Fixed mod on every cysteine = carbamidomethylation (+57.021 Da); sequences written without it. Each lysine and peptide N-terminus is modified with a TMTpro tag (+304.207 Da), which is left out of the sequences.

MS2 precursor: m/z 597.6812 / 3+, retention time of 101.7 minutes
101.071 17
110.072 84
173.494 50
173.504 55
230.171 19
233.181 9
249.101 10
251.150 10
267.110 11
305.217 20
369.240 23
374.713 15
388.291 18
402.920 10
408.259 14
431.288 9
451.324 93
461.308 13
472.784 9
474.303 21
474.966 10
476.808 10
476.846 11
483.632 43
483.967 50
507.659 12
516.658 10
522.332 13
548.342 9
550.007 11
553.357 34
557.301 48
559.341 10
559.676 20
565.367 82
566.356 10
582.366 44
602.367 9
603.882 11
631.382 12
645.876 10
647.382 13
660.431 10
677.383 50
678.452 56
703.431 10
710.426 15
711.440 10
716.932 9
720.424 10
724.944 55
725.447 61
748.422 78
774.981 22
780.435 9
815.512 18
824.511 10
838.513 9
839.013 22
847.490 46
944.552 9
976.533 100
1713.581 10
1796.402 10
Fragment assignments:
  976.533 b7
  451.324 y1
  110.072 Imm-H
  565.367 y2
  748.422 b5
  678.452 y3
  677.383 b4
  557.301 b8++
  847.490 b6
  305.217 cleaved tag
  815.512 y4
  408.259 y4++
  461.308 b2
  267.110 internal EH
  720.424 a5
  251.150 internal HI
  249.101 internal EH-H2O
  472.784 y5++
  548.342 b3
  944.552 y5
Leading candidate: GVSQ(deam)AVEHINK
Chance of being right: 0.98
Calculated monoisotopic mass: 1790.0183 Da
Bonds covered: 9 of 10
Observed mass: 1790.022 Da
Order not fixed by the main ion series: G1-V2

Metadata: The specimen is from Mus musculus. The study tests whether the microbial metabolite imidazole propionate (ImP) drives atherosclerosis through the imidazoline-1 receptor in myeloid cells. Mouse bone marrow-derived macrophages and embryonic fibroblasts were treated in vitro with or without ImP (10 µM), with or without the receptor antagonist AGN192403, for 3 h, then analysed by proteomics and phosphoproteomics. Enzymatic digestion was performed using trypsin. Acquisition details: instrument Orbitrap Fusion, fragmentation HCD.